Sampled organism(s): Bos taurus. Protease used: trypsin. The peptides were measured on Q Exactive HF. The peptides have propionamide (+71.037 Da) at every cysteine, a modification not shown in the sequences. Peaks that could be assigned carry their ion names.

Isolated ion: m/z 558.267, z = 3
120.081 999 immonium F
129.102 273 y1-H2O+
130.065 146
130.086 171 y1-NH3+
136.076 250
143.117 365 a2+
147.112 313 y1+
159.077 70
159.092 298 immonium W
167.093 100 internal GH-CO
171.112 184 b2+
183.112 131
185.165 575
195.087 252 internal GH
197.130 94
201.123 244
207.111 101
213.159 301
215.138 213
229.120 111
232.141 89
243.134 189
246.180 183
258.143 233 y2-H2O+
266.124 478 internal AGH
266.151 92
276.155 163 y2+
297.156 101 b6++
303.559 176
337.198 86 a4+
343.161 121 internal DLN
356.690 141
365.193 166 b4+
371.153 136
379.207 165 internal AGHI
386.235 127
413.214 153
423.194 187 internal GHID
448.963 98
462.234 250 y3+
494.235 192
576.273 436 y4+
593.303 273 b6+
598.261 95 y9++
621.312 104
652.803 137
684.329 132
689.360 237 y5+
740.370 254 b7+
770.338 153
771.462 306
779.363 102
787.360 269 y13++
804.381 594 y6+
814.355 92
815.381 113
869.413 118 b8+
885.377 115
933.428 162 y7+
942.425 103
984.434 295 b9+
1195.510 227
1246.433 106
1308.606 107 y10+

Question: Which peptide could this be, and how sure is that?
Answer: {"VAGHIDFEDLNWEK": "99%"}

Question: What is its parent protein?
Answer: Retinol dehydrogenase 13 (RDH13, A0AAA9SGR5), residues 178 to 191.

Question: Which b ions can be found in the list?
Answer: b2, b4, b6, b7, b8 and b9.

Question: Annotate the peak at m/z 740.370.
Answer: The ion b7+ gives the peak at m/z 740.370; it corresponds to the first 7 residues (VAGHIDF), charge 1+.